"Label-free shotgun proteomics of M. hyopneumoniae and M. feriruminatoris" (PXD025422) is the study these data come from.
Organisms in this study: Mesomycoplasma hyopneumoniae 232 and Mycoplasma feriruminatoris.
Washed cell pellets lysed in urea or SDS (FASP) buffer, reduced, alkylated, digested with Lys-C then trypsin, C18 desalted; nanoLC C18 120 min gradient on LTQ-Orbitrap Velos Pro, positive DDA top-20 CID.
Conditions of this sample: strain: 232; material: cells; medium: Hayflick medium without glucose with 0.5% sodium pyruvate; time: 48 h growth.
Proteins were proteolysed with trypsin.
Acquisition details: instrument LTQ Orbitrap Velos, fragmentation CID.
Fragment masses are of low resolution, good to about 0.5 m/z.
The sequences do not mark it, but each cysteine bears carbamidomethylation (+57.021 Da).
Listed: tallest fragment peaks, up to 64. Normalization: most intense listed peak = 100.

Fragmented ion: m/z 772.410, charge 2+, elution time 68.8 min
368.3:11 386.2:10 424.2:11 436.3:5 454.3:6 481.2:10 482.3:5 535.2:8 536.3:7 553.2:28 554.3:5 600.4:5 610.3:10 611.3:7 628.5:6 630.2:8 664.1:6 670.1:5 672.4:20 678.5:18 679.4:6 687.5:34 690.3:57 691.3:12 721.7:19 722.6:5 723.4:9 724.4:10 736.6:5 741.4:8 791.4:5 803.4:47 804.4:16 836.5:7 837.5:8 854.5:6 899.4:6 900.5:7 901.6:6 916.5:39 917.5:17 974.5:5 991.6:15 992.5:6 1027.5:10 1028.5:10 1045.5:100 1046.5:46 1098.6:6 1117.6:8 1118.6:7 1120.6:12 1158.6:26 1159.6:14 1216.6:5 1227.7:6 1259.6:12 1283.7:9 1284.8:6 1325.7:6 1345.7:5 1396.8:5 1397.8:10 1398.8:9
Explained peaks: 368.3 (b4-H2O), 386.2 (b4), 424.2 (y3), 481.2 (b5-H2O), 535.2 (y4-H2O), 553.2 (y4), 554.3 (y4 M+1), 600.4 (a6), 610.3 (b6-H2O), 630.2 (y10 2+), 678.5 (y11-H2O 2+), 687.5 (y11 2+), 690.3 (y5), 691.3 (y5 M+1), 723.4 (b7-H2O), 724.4 (b7-NH3), 741.4 (b7), 803.4 (y6), 804.4 (y6 M+1), 836.5 (b8-H2O), 837.5 (b8-NH3), 854.5 (b8), 899.4 (y7-NH3), 916.5 (y7), 917.5 (y7 M+1), 974.5 (b9-NH3), 991.6 (b9), 992.5 (b9 M+1), 1027.5 (y8-H2O), 1045.5 (y8), 1046.5 (y8 M+1), 1120.6 (b10), 1158.6 (y9), 1159.6 (y9 M+1), 1259.6 (y10), 1283.7 (b11), 1284.8 (b11 M+1), 1397.8 (b12), 1398.8 (b12 M+1)
First choice: GLNTIEIIHEYNK
Estimated confidence: 99%
Formula: C69H110N18O22
Monoisotopic mass: 1542.8042 Da
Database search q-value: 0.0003
Residues the ladder does not order: G1-L2